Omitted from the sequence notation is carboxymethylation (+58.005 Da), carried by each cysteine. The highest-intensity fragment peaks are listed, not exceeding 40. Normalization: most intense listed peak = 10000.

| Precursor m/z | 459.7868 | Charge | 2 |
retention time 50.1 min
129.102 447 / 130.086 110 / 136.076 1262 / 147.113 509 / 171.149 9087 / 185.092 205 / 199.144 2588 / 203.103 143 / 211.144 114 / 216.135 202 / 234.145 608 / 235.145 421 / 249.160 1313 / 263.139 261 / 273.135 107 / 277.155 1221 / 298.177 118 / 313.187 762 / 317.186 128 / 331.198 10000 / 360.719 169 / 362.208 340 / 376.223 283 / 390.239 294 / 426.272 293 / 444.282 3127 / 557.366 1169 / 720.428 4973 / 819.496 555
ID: VVYILPSK
Probability: 0.99
Lower-ranked matches: none found
Mods: none
Elemental formula: C45H75N9O11
Monoisotopic mass: 917.5586 Da
Precursor mass error: +0.5 ppm
Bond coverage: 7 of 7
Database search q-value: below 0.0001
Measured neutral mass: 917.559 Da
Fragment ions:
147.113 → y_1 +K
234.145 → y_2 +S
331.198 → y_3 +P
444.282 → y_4 +L
557.366 → y_5 +I
720.428 → y_6 +Y
360.719 → y_6²⁺
819.496 → y_7 +V
199.144 → b_2 +VV
362.208 → b_3 +Y
129.102 → y_1-H2O
130.086 → y_1-NH3
216.135 → y_2-H2O
313.187 → y_3-H2O
426.272 → y_4-H2O
171.149 → a_2
185.092 → int PS
211.144 → int LP
235.145 → int VY-CO
249.160 → int YI-CO
263.139 → int VY
277.155 → int YI
298.177 → int LPS
376.223 → int VYI
390.239 → int YIL
136.076 → Y immonium

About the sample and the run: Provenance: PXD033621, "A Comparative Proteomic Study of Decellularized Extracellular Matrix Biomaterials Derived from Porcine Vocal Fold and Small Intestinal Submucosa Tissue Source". Sample origin: Sus scrofa. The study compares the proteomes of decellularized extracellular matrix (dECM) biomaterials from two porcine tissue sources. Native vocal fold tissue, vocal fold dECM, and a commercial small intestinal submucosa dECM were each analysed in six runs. The sample: material: vocal fold; treatment: native (not decellularized). Peptides were generated by digestion with trypsin. Spectra were acquired on Orbitrap Fusion.